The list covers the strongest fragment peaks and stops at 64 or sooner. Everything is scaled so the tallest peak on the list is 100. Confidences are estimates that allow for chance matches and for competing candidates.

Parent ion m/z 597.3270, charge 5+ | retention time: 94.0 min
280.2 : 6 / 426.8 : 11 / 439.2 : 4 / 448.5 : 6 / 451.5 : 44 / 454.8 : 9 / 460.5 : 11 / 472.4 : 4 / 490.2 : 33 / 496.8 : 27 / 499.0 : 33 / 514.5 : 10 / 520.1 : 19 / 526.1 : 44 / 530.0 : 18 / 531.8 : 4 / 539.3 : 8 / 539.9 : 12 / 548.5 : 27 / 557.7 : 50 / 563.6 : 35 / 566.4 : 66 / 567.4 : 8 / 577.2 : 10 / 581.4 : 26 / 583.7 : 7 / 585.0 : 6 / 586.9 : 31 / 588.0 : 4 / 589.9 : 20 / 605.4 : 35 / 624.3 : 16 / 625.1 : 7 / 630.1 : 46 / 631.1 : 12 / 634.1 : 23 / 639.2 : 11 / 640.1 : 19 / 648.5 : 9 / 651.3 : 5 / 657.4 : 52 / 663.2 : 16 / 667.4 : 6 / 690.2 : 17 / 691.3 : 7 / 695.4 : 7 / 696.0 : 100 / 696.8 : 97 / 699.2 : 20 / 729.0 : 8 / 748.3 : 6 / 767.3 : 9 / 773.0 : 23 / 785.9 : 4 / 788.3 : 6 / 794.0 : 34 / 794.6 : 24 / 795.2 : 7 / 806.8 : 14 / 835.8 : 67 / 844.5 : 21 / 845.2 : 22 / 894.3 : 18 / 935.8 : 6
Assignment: [TMTpro]-EIYFHGEPIPVTVTVTNNTDK[TMTpro] 99%
Modified residues: a TMTpro tag on the N-terminus and a TMTpro tag on K21
Monoisotopic mass: 2981.5995 Da
Cleavages seen: 10 of 20
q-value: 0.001
Source protein: S-arrestin (Sag, P20443)
Protein positions: 213-233
Organism: Mus musculus
Explained peaks:
- 451.5: y1
- 566.4: y2
- 667.4: y3
- 448.5: y5++
- 499.0: y6++
- 648.5: y9++
- 699.2: y10++
- 748.3: y11++
- 696.0: b9++
- 794.0: b11++
- 894.3: b13++
- 844.5: b12++ or y13-H2O++
- 567.4: y2 isotope

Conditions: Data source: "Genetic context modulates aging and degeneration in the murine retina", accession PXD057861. The sample was obtained from Mus musculus. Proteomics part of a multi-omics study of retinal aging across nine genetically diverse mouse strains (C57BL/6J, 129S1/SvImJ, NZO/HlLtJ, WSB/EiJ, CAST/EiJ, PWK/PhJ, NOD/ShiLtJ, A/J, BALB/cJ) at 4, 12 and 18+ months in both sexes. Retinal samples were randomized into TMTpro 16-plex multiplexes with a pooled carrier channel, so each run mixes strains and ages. The sample: material: retina; mixed conditions: nine mouse strains at 4, 12 and 18 months, both sexes, plus pooled carrier channel. The peptides result from digestion with trypsin. How were the spectra acquired? On Orbitrap Eclipse, using CID. Fragment masses are of low resolution, good to about 0.5 m/z.